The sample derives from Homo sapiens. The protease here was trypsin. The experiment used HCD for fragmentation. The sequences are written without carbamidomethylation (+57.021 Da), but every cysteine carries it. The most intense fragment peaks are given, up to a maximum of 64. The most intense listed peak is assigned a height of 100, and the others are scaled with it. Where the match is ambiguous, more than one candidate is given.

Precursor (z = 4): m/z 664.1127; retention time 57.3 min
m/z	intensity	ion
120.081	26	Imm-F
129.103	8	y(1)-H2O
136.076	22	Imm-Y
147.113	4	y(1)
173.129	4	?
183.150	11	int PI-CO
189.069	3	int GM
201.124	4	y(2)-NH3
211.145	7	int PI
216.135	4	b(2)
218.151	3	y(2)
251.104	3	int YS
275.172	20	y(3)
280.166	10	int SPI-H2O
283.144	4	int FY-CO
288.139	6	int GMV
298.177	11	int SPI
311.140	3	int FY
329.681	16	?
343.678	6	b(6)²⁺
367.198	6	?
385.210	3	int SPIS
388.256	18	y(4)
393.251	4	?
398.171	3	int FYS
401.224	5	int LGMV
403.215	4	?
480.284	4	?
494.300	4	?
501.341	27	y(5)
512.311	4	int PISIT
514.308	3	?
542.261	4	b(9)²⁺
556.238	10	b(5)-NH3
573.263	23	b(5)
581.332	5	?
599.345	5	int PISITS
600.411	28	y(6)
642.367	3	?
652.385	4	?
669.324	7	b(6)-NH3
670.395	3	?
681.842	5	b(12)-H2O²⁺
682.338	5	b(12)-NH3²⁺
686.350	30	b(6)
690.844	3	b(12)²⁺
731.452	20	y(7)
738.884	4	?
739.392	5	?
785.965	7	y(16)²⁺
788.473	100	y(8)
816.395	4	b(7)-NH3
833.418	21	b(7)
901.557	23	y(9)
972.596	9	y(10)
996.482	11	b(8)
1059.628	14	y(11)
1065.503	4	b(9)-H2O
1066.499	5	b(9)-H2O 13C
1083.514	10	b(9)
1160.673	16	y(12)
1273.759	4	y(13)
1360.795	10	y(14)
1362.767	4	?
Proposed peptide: SKENNIFYSPISITSALGMVLLGAK
Match confidence: 99%
Mods: none
Calculated monoisotopic mass: 2652.4197 Da
Error: +0.8 ppm
Explained intensity: 89%
Backbone bonds with an ion: 20 of 24
Observed mass: 2652.422 Da